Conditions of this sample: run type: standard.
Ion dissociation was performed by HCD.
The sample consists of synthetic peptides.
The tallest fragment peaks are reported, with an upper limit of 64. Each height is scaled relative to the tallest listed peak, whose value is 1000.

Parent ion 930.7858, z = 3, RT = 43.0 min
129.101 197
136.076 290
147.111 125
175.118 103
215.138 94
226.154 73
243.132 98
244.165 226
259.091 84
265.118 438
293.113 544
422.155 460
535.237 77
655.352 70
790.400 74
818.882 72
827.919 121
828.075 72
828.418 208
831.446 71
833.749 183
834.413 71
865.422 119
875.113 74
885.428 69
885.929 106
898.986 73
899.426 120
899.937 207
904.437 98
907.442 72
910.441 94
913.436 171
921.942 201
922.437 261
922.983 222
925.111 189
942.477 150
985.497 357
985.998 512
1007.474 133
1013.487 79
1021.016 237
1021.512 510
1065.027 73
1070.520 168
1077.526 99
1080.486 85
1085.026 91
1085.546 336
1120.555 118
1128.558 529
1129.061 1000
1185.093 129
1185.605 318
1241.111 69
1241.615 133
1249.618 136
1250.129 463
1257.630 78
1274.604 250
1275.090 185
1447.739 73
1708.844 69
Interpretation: YEELSQASLDSITHRYQNPWQPK
Probability: 99%
Modifications: none | Theoretical neutral mass: 2789.3409 Da | Precursor neutral mass: 2789.336 Da | Order not fixed by the main ion series: Y1-E2, S8-L9, S11-N18, P19-Q21
Marked peaks: 129.101 [y1-H2O]; 136.076 [imm Y]; 147.111 [y1]; 226.154 [y2-H2O]; 244.165 [y2]; 265.118 [a2]; 293.113 [b2]; 422.155 [b3]; 535.237 [b4]; 655.352 [y5]; 790.400 [y20 3+]; 827.919 [y13 2+]; 828.418 [y13 2+ 13C]; 885.428 [y14 2+]; 885.929 [y14 2+ 13C]; 925.111 [p-NH3 3+]; 985.497 [y16 2+]; 985.998 [y16 2+ 13C]; 1021.016 [y17 2+]; 1021.512 [y17 2+ 13C]; 1085.026 [y18 2+]; 1128.558 [y19 2+]; 1129.061 [y19 2+ 13C]; 1185.093 [y20 2+]; 1241.111 [y21-NH3 2+]; 1241.615 [y21-NH3 2+ 13C]; 1249.618 [y21 2+]